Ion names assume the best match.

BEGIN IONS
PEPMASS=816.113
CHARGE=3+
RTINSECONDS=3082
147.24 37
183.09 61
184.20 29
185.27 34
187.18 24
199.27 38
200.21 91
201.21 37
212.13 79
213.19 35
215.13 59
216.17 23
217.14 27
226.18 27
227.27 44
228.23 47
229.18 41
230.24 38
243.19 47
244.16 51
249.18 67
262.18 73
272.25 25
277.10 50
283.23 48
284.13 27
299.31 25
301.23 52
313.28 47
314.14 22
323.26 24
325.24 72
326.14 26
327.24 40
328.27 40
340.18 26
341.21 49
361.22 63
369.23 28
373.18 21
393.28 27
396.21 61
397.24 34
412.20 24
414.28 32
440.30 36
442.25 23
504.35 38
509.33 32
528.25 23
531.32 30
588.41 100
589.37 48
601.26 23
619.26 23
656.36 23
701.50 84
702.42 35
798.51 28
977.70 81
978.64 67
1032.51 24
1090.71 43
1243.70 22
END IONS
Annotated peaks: 147.24 = y1; 262.18 = y2; 361.22 = y3; 531.32 = y5; 588.41 = y6; 701.50 = y7; 977.70 = y9; 1090.71 = y10; 200.21 = b2; 301.23 = b3; 414.28 = b4; 656.36 = b6; 1032.51 = b9; 1243.70 = b11; 283.23 = b3-H2O; 509.33 = b5-H2O; 589.37 = y6 iso1; 702.42 = y7 iso1
Peptide candidates:
1) AQTILENFDPNLIYIIGGIVDK (0.99)
Modifications: none
Chemical formula: C113H180N26O34
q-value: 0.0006
Organism: Apis mellifera
Neutral mass: 2445.317 Da
Cleavage: one end was not made by the enzyme
Order not fixed by the main ion series: A1-Q2, L5-E6, N7-D9, P10-N11, Y14-I15, G18-I19

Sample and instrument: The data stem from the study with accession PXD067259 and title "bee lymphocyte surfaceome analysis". Species: Apis mellifera. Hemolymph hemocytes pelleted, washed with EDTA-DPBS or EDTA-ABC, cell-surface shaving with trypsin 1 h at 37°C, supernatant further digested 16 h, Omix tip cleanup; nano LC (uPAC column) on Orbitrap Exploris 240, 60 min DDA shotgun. The sample: material: hemocytes; extract: cell-surface tryptic shaving peptides. Digest: trypsin. Recorded with HCD fragmentation (instrument: Orbitrap Exploris 240). Fragments were measured at unit resolution, so match them within 0.5 m/z.